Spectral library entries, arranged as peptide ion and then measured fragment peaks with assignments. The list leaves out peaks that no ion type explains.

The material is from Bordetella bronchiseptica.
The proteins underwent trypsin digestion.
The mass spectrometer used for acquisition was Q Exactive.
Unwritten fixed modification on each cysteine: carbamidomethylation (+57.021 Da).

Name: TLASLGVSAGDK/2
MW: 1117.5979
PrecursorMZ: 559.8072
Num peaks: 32
129.103 14 y1-H2O+
130.086 3 y1-NH3+
131.082 2 internal AS-CO
143.118 13 internal LG-CO
147.113 6 y1+
157.097 2 internal GV
157.133 4 internal LA-CO
159.077 5 internal AS
171.113 7 internal LG
173.129 3 internal SL-CO
185.128 4 internal LA
187.108 3 internal VS
187.144 100 a2+
197.128 3 b2-H2O+
201.123 3 internal SL
215.139 34 b2+
244.130 3 y2-H2O+
258.145 3 internal SLG
262.139 4 y2+
286.177 4 b3+
319.161 8 y3+
329.183 2 internal ASLG
331.126 3 internal SAGD
355.196 3 b4-H2O+
390.199 9 y4+
477.232 16 y5+
576.298 3 y6+
633.321 15 y7+
746.411 6 y8+
833.435 10 y9+
886.459 2 y10-H2O+
904.474 19 y10+
Chance of being right: 0.99

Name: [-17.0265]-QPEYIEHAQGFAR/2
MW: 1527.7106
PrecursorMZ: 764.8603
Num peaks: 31
101.071 9 Q immonium
102.055 50 E immonium
110.072 57 H immonium
112.087 6 R-NH3 immonium
120.081 39 F immonium
136.076 56 Y immonium
158.092 9 y1-NH3+
175.119 56 y1+
181.097 11 a2+
209.089 19 b2+
239.113 7 internal EH-CO
246.156 9 y2+
249.097 5 internal EH-H2O
265.119 12 internal EY-CO
267.107 10 internal EH
293.112 11 internal EY
310.139 9 a3+
338.134 100 b3+
450.246 20 y4+
473.203 32 a4+
501.197 35 b4+
561.281 6 y5-NH3+
578.304 28 y5+
614.283 9 b5+
649.340 45 y6+
786.398 53 y7+
880.387 8 b7+
897.432 9 y8-H2O+
898.421 7 y8-NH3+
915.441 66 y8+
1028.519 20 y9+
Chance of being right: 0.99

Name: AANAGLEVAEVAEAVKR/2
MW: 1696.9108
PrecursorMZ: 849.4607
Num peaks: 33
115.087 13 a2+
143.081 19 b2+
143.118 10 internal GL-CO
158.093 9 y1-NH3+
171.113 7 internal GL
175.119 50 y1+
186.088 29 internal AN
242.150 11 internal AGL
243.109 15 internal NAG
243.134 7 internal LE
257.124 53 b3+
303.214 8 y2+
314.145 7 internal ANAG
328.162 15 b4+
368.156 20 b5-NH3+
371.193 8 internal AGLE
385.182 18 b5+
470.270 13 a6+
473.320 22 y4+
481.242 18 b6-NH3+
498.269 11 b6+
602.363 11 y5+
610.285 16 b7-NH3+
627.310 13 b7+
673.401 29 y6+
709.349 9 b8-NH3+
772.469 26 y7+
901.509 41 y8+
972.548 100 y9+
1071.619 65 y10+
1200.660 79 y11+
1313.739 19 y12+
1370.762 49 y13+
Chance of being right: 0.99